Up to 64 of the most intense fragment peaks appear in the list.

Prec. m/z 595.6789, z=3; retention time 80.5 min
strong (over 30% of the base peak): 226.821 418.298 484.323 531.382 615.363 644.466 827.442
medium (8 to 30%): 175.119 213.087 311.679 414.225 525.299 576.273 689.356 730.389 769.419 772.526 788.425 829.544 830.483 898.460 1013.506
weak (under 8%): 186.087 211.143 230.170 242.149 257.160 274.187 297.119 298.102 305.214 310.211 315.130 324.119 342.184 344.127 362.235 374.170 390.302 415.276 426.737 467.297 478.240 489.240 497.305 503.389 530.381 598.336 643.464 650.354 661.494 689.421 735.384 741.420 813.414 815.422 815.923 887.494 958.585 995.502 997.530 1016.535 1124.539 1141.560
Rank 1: [TMTpro]-LIIQGEPDMPIVR, 99%
Modifications: a TMTpro tag on the N-terminus
Theoretical neutral mass: 1784.0191 Da
Precursor mass error: -2.4 ppm
Measured neutral mass: 1784.015 Da
Identified fragments: y1 (175.119); y2 (274.187); y4 (484.323); y5 (615.363); y6 (730.389); y7 (827.442); y7(2+) (414.225); y9 (1013.506); y10 (1141.560); b1 (418.298); b2 (531.382); b3 (644.466); b4 (772.526); b5 (829.544); b6 (958.585); y2-NH3 (257.160); y4-NH3 (467.297); y5-NH3 (598.336); y9-H2O (995.502); y10-NH3 (1124.539); a1 (390.302); a2 (503.389); int. QG (186.087); int. PI (211.143); int. PD (213.087); int. IQ (242.149); int. QGE-H2O (297.119); int. PIV (310.211); int. QGE (315.130); int. MPI (342.184); int. PDM (344.127); whole tag (305.214)
Likely co-fragmented peptide: [TMTpro]-GYPFEVVLSGQER/3 at m/z 595.65, with y4 (489.240); b2 (525.299); y5 (576.273); y6 (689.356); b4 (769.419); y7 (788.425); y8 (887.494); b5 (898.460); b6 (997.530); y9 (1016.535)

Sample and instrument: The peptides result from digestion with trypsin. Data acquired on Orbitrap Fusion Lumos.